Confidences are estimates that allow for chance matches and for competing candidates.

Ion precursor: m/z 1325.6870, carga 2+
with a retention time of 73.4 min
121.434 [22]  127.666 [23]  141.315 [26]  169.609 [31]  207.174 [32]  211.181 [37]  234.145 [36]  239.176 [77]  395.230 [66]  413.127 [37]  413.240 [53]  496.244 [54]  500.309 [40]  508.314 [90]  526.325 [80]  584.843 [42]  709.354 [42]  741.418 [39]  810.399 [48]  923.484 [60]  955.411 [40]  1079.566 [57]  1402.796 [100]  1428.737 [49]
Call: (+26)-IVSSLVDDVMMPIIGMLTGGVDFSK (0.40)
Annotated peaks: 234.145 = y2 +SK | 496.244 = y4 +DF | 709.354 = y7 +GGV | 810.399 = y8 +T | 923.484 = y9 +L | 239.176 = b2 +(+26)-IV | 413.240 = b4 +SS | 526.325 = b5 +L | 395.230 = b4-18 | 508.314 = b5-18 | 211.181 = a2

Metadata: Organism(s): Prevotella intermedia ATCC 25611 = DSM 20706. Prevotella intermedia was fractionated into membrane, soluble, detergent-extracted inner membrane and outer membrane vesicle samples to characterise its O-glycoproteome. Some membrane and vesicle samples were partially deglycosylated with trifluoromethanesulfonic acid. Proteins were separated by SDS-PAGE into 12 gel segments, digested and analysed by LC-MS/MS. Conditions of this sample: strain: ATCC 25611. The peptides result from digestion with trypsin. What were the spectra measured on? Orbitrap Fusion Lumos.